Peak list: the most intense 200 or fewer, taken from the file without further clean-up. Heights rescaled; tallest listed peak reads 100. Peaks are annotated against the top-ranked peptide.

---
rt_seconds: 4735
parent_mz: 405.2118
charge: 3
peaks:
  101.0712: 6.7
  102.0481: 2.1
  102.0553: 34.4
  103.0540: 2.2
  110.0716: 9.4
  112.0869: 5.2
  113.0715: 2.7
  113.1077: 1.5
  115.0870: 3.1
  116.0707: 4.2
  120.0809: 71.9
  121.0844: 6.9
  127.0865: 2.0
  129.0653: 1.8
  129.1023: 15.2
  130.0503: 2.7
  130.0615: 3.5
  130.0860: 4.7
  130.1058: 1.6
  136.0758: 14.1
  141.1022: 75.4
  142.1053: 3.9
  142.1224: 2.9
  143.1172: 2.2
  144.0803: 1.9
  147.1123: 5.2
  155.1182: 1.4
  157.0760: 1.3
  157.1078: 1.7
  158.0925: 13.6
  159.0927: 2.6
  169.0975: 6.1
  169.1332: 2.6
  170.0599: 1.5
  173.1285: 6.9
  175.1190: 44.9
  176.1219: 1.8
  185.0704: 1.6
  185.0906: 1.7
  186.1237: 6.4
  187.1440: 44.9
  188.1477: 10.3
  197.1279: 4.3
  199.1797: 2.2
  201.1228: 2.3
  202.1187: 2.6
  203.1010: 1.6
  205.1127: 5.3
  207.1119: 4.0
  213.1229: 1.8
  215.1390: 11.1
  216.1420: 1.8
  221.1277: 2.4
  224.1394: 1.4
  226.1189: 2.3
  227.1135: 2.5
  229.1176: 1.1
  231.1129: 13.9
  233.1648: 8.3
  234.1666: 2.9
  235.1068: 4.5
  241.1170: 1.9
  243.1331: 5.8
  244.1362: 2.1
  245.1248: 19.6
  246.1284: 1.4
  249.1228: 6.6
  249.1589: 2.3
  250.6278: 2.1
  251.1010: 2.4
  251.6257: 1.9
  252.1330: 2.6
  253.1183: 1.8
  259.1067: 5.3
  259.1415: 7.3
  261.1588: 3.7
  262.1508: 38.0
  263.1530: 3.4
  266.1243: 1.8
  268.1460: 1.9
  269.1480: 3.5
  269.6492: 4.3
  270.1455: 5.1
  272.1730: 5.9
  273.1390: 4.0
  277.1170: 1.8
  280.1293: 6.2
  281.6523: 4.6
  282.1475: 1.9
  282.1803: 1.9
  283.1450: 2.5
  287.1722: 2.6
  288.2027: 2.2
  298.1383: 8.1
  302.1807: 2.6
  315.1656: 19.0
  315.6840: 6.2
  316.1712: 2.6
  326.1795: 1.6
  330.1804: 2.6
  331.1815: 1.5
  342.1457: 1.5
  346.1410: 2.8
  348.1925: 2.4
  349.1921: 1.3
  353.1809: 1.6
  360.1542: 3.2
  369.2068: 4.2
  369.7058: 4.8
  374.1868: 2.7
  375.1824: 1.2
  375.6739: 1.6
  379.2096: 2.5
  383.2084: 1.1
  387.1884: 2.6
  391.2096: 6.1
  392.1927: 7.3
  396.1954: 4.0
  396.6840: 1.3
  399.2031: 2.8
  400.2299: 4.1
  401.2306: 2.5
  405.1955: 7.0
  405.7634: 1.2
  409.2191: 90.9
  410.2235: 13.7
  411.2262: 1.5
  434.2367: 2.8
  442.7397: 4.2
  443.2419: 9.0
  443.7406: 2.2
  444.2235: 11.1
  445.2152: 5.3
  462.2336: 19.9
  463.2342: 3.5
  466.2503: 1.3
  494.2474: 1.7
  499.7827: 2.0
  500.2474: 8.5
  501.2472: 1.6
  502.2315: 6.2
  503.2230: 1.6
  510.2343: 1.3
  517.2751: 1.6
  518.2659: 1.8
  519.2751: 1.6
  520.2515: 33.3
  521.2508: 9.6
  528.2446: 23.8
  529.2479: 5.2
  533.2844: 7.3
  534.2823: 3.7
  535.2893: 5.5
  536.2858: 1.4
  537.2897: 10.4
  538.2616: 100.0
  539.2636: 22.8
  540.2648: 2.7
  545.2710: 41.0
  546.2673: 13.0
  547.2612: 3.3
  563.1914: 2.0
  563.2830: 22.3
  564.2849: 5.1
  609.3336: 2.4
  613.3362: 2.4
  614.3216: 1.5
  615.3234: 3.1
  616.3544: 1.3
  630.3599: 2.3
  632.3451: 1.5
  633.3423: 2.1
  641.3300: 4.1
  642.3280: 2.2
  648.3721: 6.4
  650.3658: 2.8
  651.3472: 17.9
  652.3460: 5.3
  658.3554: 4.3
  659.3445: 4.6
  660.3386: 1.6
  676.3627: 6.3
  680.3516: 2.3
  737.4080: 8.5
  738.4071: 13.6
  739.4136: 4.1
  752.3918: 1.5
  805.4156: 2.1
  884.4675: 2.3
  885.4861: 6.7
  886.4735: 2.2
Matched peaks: y1 +R = 175.1190 | y2 +S = 262.1508 | y3 +F = 409.2191 | y3^2 = 205.1127 | y4 +E = 538.2616 | y5 +L = 651.3472 | y5^2 = 326.1795 | y6 +T = 752.3918 | b1 +(+57.02)-K = 186.1237 | b2 +E = 315.1656 | b3 +F = 462.2336 | b4 +T = 563.2830 | b4^2 = 282.1475 | b5 +L = 676.3627 | b6 +E = 805.4156 | y1-18 = 157.1078 | y1-17 = 158.0925 | y2-17 = 245.1248 | y3-18 = 391.2096 | y3-17 = 392.1927 | y4-18 = 520.2515 | y5-18 = 633.3423 | b2-17 = 298.1383 | b3-18 = 444.2235 | b4-18 = 545.2710 | b4-18^2 = 273.1390 | b5-18 = 658.3554 | b5-17 = 659.3445 | a2 = 287.1722 | a3 = 434.2367 | a4 = 535.2893 | a5 = 648.3721 | prec-18^3 = 399.2031 | int TL-28 = 187.1440 | int TL-18 = 197.1279 | int FS-28 = 207.1119 | int TL = 215.1390 | int FT-28 = 221.1277 | int FT-18 = 231.1129 | int FS = 235.1068 | int LE = 243.1331 | int FT = 249.1228 | int EF-18 = 259.1067 | int EF = 277.1170 | immonium E = 102.0553 | immonium R-17 = 112.0869 | immonium F = 120.0809 | immonium F M+1 = 121.0844 | y1 M+1 = 176.1219 | int TL-28 M+1 = 188.1477 | int TL M+1 = 216.1420 | int LE M+1 = 244.1362 | y2-17 M+1 = 246.1284 | y2 M+1 = 263.1530 | b2 M+1 = 316.1712 | y3 M+1 = 410.2235 | y3 M+2 = 411.2262 | b3 M+1 = 463.2342 | y4-18 M+1 = 521.2508 | y4 M+1 = 539.2636 | y4 M+2 = 540.2648 | b4 M+1 = 564.2849 | y5 M+1 = 652.3460
ID: (+57.02)-KEFTLEFSR - 55% / K(+57.02)EFTLEFSR - 35%
Too few site-determining ions to place the modification firmly.

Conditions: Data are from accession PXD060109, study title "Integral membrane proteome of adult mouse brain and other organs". Sampled organism(s): Mus musculus. Label-free quantitative proteomics of integral membrane fractions from brain and other organs of adult wild-type mice, used to compare the abundance of calcium transport systems (PMCA, NCX, SERCA) across tissues. There is one run per tissue. Experimental condition: genotype: wild type; material: heart; extract: integral membrane fraction (carbonate-extracted); time: adult. Proteins were proteolysed with trypsin.